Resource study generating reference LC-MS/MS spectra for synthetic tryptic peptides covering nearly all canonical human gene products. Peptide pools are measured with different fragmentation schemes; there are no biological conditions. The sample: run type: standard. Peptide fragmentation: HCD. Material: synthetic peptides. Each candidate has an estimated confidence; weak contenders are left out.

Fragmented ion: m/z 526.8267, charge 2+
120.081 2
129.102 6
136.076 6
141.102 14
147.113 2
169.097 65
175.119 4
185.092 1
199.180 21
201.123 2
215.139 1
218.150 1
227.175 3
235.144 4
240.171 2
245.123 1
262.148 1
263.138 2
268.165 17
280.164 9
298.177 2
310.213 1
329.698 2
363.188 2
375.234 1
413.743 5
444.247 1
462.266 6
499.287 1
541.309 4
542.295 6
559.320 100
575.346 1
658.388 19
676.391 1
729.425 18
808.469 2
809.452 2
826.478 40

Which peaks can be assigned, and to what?
175.119 -> y1 +R, 262.148 -> y2 +S, 375.234 -> y3 +I, 462.266 -> y4 +S, 559.320 -> y5 +P, 280.164 -> y5^2, 658.388 -> y6 +V, 329.698 -> y6^2, 729.425 -> y7 +A, 826.478 -> y8 +P, 413.743 -> y8^2, 227.175 -> b2 +LI, 245.123 -> y2-17, 541.309 -> y5-18, 542.295 -> y5-17, 808.469 -> y8-18, 809.452 -> y8-17, 199.180 -> a2, 141.102 -> internal-PA-28, 169.097 -> internal-PA, 185.092 -> internal-PS, 201.123 -> internal-SI, 268.165 -> internal-PAV, 298.177 -> internal-PSI

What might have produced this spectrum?
LIPAVPSISR
Probability correct: 99%

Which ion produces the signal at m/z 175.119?
The ion y1 gives the peak at m/z 175.119; it corresponds to the last residue (R), charge 1+.